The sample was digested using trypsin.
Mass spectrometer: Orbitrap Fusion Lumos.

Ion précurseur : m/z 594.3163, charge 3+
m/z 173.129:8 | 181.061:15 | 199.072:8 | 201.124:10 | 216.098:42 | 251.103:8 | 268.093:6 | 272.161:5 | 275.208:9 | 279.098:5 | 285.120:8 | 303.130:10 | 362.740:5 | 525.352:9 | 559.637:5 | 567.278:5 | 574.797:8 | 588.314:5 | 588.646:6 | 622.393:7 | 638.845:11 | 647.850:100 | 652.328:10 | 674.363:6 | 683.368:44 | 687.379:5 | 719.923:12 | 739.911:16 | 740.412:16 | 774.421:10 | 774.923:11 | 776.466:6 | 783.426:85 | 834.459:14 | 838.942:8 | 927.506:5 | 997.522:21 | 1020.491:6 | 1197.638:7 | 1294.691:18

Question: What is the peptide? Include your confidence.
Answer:
1. SQSLAPSIYGHDHIKK	99%

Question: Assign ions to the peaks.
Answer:
internal-SL-CO	173.129
b2-NH3	199.072
internal-SL	201.124
b2	216.098
internal-SLA	272.161
y2	275.208
b3-H2O	285.120
b3	303.130
y4	525.352
b6-NH3	567.278
precursor-H2O^3+	588.314
precursor-NH3^3+	588.646
y11-H2O^2+	638.845
y11^2+	647.850
y12-H2O^2+	674.363
y12^2+	683.368
y13^2+	739.911
y13^2+ isotope	740.412
y14-H2O^2+	774.421
y14-H2O^2+ isotope	774.923
y14^2+	783.426
y7	834.459
y15-NH3^2+	838.942
y8	997.522
y10	1197.638
y11	1294.691